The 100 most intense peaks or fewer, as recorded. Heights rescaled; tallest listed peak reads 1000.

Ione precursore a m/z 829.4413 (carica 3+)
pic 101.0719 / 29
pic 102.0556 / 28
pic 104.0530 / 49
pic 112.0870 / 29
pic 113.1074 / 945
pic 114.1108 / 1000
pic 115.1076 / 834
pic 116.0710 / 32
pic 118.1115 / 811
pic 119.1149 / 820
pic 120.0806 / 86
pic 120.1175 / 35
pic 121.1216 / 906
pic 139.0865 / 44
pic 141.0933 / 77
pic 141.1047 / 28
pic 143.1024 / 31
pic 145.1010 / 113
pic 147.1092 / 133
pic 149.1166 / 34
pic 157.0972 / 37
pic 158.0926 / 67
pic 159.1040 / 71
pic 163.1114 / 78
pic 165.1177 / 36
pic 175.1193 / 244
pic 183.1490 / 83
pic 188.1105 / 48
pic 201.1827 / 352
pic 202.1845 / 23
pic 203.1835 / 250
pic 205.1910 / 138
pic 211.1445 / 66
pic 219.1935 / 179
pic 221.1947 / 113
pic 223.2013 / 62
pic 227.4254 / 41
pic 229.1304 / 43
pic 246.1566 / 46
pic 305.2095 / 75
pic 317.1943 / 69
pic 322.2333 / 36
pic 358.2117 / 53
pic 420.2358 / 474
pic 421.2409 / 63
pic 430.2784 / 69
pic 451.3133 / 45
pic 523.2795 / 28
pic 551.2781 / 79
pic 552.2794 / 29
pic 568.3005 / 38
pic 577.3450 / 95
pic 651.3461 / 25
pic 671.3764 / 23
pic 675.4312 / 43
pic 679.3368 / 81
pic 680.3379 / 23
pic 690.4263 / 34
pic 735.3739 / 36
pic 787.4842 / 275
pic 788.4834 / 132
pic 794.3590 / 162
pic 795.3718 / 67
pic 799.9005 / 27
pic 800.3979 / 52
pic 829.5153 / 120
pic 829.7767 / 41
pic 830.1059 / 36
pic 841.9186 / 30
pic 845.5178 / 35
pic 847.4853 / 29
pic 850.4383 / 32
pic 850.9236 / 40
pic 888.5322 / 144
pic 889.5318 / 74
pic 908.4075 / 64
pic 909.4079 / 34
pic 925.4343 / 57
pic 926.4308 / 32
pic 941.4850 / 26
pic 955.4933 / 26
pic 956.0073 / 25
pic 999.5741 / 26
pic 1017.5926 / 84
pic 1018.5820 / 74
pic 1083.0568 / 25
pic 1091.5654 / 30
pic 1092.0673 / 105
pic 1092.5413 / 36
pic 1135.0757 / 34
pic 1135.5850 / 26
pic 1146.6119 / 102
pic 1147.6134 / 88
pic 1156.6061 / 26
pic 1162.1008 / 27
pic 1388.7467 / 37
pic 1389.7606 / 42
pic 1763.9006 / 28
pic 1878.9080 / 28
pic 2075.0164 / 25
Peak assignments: 175.1193 -> y1 +R, 246.1566 -> y2 +A, 317.1943 -> y3 +A, 430.2784 -> y4 +L, 577.3450 -> y5 +F, 690.4263 -> y6 +L, 787.4842 -> y7 +P, 888.5322 -> y8 +T, 1146.6119 -> y10 +EE, 420.2358 -> b1 +[iTRAQ8plex]-D, 551.2781 -> b2 +M, 679.3368 -> b3 +Q, 794.3590 -> b4 +D, 908.4075 -> b5 +N, 735.3739 -> b7^2 +K[iTRAQ8plex]E, 799.9005 -> b8^2 +E, 850.4383 -> b9^2 +T, 955.4933 -> b11^2 +PL, 1156.6061 -> b15^2, 158.0926 -> y1-NH3, 229.1304 -> y2-NH3, 999.5741 -> y9-H2O, 841.9186 -> b9-NH3^2, 523.2795 -> a2, 651.3461 -> a3, 183.1490 -> internal-PL-CO, 211.1445 -> internal-PL, 358.2117 -> internal-PLF, 101.0719 -> Q immonium, 102.0556 -> E immonium, 104.0530 -> M immonium, 112.0870 -> R-NH3 immonium, 113.1074 -> reporter ion, 114.1108 -> reporter ion, 115.1076 -> reporter ion, 118.1115 -> reporter ion, 119.1149 -> reporter ion, 120.1175 -> reporter ion, 121.1216 -> reporter ion, 421.2409 -> b1 isotope, 552.2794 -> b2 isotope, 680.3379 -> b3 isotope, 788.4834 -> y7 isotope, 800.3979 -> b8^2 isotope, 889.5318 -> y8 isotope, 909.4079 -> b5 isotope, 1147.6134 -> y10 isotope
ID: [iTRAQ8plex]-DMQDNK[iTRAQ8plex]EETPLFLAAR (prob. 99%)
Chemical formula: C94[13C]14H176N28[15N]2O34S
Intensity explained: 72%
Backbone bonds with an ion: 15 of 15
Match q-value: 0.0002
Precursor neutral mass: 2485.302 Da
Order not fixed by the main ion series: none

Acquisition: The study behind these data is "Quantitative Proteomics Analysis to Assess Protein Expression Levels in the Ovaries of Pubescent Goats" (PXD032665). The sample material stems from Capra hircus. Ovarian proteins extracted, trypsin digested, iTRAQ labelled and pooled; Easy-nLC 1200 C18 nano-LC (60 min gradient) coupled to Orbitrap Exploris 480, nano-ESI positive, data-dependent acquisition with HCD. Experimental condition: strain: Anhui white goat; material: ovary; itraq mix: prepubertal and pubertal ovaries. The sample was digested using trypsin.